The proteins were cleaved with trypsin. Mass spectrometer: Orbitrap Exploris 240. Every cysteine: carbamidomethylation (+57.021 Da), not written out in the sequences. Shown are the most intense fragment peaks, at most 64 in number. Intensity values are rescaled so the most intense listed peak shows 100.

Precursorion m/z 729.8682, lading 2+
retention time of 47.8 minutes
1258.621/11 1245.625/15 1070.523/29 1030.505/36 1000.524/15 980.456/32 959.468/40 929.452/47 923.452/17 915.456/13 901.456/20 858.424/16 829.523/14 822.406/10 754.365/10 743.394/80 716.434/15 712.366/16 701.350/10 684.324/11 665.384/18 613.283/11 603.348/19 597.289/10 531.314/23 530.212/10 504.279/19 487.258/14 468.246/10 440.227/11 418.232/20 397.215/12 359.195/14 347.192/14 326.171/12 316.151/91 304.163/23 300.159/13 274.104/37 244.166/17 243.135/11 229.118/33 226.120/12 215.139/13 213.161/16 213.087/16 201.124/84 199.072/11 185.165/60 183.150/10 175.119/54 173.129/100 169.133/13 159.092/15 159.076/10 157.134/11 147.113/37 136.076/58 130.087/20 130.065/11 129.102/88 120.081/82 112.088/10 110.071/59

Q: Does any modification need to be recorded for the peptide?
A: No, there is none to report.

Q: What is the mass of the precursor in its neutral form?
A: Computed: 1457.722 Da. Method: (m/z − 1.00728) × 2.

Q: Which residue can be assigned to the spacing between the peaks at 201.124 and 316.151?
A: Difference 115.027, in line with aspartate (D) (residue mass 115.027).

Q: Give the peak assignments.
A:
| m/z | ion |
|---|---|
| 147.113 | y1 |
| 347.192 | y3 |
| 418.232 | y4 |
| 531.314 | y5 |
| 743.394 | y7 |
| 858.424 | y8 |
| 959.468 | y9 |
| 1030.505 | y10 |
| 1258.621 | y12 |
| 201.124 | b2 |
| 316.151 | b3 |
| 129.102 | y1-H2O |
| 130.087 | y1-NH3 |
| 173.129 | a2 |
| 326.171 | PDL internal |
| 468.246 | PDLAA internal |
| 597.289 | PDLAAE internal |

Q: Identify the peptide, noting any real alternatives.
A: SLDLATDPDLAAEK (0.99)

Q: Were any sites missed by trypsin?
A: Zero missed sites.

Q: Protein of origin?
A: Angiotensinogen (AGT, G1SDD6), residues 228 to 241.